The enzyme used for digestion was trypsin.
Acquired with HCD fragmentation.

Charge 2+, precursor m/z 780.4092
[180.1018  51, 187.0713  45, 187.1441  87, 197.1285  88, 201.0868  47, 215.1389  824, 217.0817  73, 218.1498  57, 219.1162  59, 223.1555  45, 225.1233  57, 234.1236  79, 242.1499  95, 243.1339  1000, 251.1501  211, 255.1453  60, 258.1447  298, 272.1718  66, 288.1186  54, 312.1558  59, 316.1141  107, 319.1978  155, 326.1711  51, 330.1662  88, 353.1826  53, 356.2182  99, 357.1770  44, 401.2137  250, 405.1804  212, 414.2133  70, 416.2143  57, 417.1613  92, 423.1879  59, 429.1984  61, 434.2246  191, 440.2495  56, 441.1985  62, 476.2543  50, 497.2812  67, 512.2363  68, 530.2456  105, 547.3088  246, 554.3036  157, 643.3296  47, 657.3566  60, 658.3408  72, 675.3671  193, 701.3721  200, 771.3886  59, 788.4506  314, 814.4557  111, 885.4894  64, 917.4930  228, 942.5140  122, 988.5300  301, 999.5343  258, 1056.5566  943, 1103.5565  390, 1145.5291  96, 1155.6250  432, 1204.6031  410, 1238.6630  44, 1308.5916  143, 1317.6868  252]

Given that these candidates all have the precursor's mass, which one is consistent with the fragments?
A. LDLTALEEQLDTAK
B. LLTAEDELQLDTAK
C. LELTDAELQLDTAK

Option C. b and y ions matched: 5 for A, 8 for B and 14 for C.

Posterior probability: 99%
Explained peaks:
ion	m/z
internal-DA	187.0713
internal-AE	201.0868
a2	215.1389
internal-TD	217.0817
y2	218.1498
b2-H2O	225.1233
internal-LQ	242.1499
b2	243.1339
internal-TDA	288.1186
internal-LTD-H2O	312.1558
internal-DAE	316.1141
y3	319.1978
internal-LTD	330.1662
b3	356.2182
internal-QLD	357.1770
y4-H2O	416.2143
internal-TDAE	417.1613
internal-DAEL	429.1984
y4	434.2246
y5	547.3088
b6	643.3296
y6-H2O	657.3566
y6-NH3	658.3408
y6	675.3671
y7	788.4506
y8	917.4930
y9	988.5300
y10	1103.5565
y11	1204.6031
y12	1317.6868
Probably mixed in: SGLM[Oxidation]VGGGAIFGPQPR, 2+, precursor 780.40. Ions: b3 258.1447, y2 272.1718, b4 405.1804, y4 497.2812, y5 554.3036, y6 701.3721, y7 814.4557, y8 885.4894, y9 942.5140, y10 999.5343, y11 1056.5566, y12 1155.6250